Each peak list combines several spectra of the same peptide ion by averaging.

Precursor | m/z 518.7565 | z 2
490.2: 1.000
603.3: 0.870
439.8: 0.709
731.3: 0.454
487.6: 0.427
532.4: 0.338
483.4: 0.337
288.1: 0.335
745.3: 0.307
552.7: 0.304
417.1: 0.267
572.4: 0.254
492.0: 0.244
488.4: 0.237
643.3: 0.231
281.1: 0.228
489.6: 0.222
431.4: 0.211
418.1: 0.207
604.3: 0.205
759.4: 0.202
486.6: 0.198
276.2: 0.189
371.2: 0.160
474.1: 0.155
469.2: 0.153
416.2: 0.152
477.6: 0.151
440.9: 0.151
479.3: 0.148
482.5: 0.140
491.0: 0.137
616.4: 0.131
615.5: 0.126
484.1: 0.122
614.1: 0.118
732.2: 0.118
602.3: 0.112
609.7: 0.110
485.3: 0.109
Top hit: GTFQADELR 0.99
Theoretical neutral mass: 1035.4985 Da | Share of listed intensity explained: 43% | Cleavages seen: 6 of 8 | From protein: Importin subunit alpha-1 (cut15, O14063) | Species: Schizosaccharomyces pombe | Order taken from the database: D6-E7, L8-R9
Ions assigned:
ion	m/z
y2	288.1
b4-H2O	416.2
y3 or b4-NH3	417.1
y7^2+	439.8
y8^2+	490.2
y4	532.4
b6-H2O	602.3
y5	603.3
y5 iso1	604.3
y6	731.3

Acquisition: The sample comes from Schizosaccharomyces pombe. Fragmented using CID. MS2 resolution: low (0.5 m/z tolerance).